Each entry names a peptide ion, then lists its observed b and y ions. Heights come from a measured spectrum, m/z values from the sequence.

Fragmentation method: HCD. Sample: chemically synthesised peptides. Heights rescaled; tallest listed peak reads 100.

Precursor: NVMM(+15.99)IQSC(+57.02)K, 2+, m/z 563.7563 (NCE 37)
(147.113;26) y_1
(214.119;72) b_2
(307.143;54) y_2
(345.159;20) b_3
(391.680;4) y_6++
(394.175;100) y_3
(457.201;6) y_7++
(492.194;9) b_4
(522.234;53) y_4
(635.318;73) y_5
(782.354;42) y_6
(913.394;54) y_7

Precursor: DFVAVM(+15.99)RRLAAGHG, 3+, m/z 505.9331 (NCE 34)
(213.098;19) y_2
(263.103;44) b_2
(270.120;6) y_3
(341.157;2) y_4
(341.193;2) y_7++
(362.171;12) b_3
(412.194;2) y_5
(419.244;7) y_8++
(433.208;3) b_4
(496.261;6) b_8++
(525.278;4) y_6
(532.277;2) b_5
(542.296;2) y_10++
(577.814;21) y_11++
(623.840;4) b_11++
(627.348;23) y_12++
(652.351;100) b_12++

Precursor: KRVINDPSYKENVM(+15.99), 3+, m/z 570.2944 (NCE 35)
(166.053;100) y_1
(249.182;1) b_4++
(265.122;15) y_2
(285.203;5) b_2
(306.203;6) b_5++
(363.716;57) b_6++
(379.165;2) y_3
(384.272;2) b_3
(412.243;6) b_7++
(455.759;5) b_8++
(492.229;18) y_8++
(497.356;7) b_4
(537.291;4) b_9++
(601.338;2) b_10++
(611.399;13) b_5
(636.302;7) y_5
(665.859;5) b_11++
(722.881;10) b_12++
(726.426;53) b_6
(772.415;7) b_13++
(799.365;7) y_6
(886.398;7) y_7
(910.510;2) b_8
(983.450;5) y_8

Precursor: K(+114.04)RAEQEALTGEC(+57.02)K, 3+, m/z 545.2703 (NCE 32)
(147.113;4) y_1
(297.631;4) y_5++
(300.167;4) b_4++
(307.143;35) y_2
(354.173;3) y_6++
(364.196;18) b_5++
(399.246;2) b_2
(428.717;28) b_6++
(464.236;24) b_7++
(470.283;2) b_3
(493.208;46) y_4
(520.778;4) b_8++
(594.255;100) y_5
(599.326;19) b_4
(696.333;1) y_12++
(707.339;56) y_6
(727.385;20) b_5
(778.376;32) y_7
(856.427;23) b_6
(907.419;11) y_8
(927.464;34) b_7
(1040.548;4) b_8

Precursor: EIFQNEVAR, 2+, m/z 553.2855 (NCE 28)
(175.119;11) y_1
(243.134;32) b_2
(246.156;22) y_2
(345.224;20) y_3
(358.688;9) y_6++
(432.222;50) y_7++
(474.267;23) y_4
(488.764;2) y_8++
(588.310;94) y_5
(716.369;57) y_6
(863.437;100) y_7

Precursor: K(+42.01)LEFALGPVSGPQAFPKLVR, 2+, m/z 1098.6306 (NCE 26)
(175.119;7) y_1
(274.187;5) y_2
(284.197;18) b_2
(387.271;4) y_3
(413.239;25) b_3
(560.308;15) b_4
(612.419;35) y_5
(631.345;46) b_5
(726.920;14) y_14++
(744.429;29) b_6
(759.488;12) y_6
(783.462;21) y_15++
(801.451;48) b_7
(818.980;6) y_16++
(841.451;3) b_16++
(892.515;31) y_17++
(957.036;22) y_18++
(997.572;12) b_9
(1013.578;11) y_19++
(1055.636;17) y_9
(1112.657;29) y_10
(1199.690;37) y_11
(1395.811;73) y_13
(1452.832;100) y_14
(1565.916;39) y_15
(1584.842;5) b_15
(1636.953;13) y_16
(1784.022;5) y_17

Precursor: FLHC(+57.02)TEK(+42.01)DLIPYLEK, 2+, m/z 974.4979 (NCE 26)
(147.113;3) y_1
(276.155;8) y_2
(389.239;7) y_3
(398.219;24) b_3
(537.240;2) b_8++
(552.303;4) y_4
(558.249;7) b_4
(593.782;3) b_9++
(649.356;100) y_5
(659.297;4) b_5
(762.440;7) y_6
(775.892;2) y_12++
(788.340;4) b_6
(844.422;76) y_13++
(875.524;6) y_7
(900.964;5) y_14++
(958.445;7) b_7
(990.551;5) y_8
(1073.472;13) b_8
(1160.656;6) y_9
(1186.556;28) b_9
(1289.699;5) y_10
(1299.640;66) b_10
(1390.746;13) y_11
(1550.777;14) y_12
(1559.756;3) b_12
(1672.840;3) b_13
(1687.836;1) y_13

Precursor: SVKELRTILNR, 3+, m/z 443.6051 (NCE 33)
(175.119;8) y_1
(187.108;4) b_2
(289.162;1) y_2
(386.743;1) y_6++
(402.246;3) y_3
(443.285;27) y_7++
(444.245;5) b_4
(507.806;31) y_8++
(515.330;2) y_4
(571.854;100) y_9++
(616.378;4) y_5
(621.388;6) y_10++

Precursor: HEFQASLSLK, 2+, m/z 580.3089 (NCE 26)
(147.113;16) y_1
(260.197;9) y_2
(267.109;71) b_2
(347.229;11) y_3
(350.656;2) b_6++
(414.177;9) b_3
(450.714;5) b_8++
(460.313;3) y_4
(542.236;6) b_4
(547.345;6) y_5
(613.273;7) b_5
(618.382;9) y_6
(700.305;5) b_6
(746.441;14) y_7
(813.389;6) b_7
(893.509;100) y_8
(900.421;13) b_8
(1013.505;9) b_9
(1022.552;50) y_9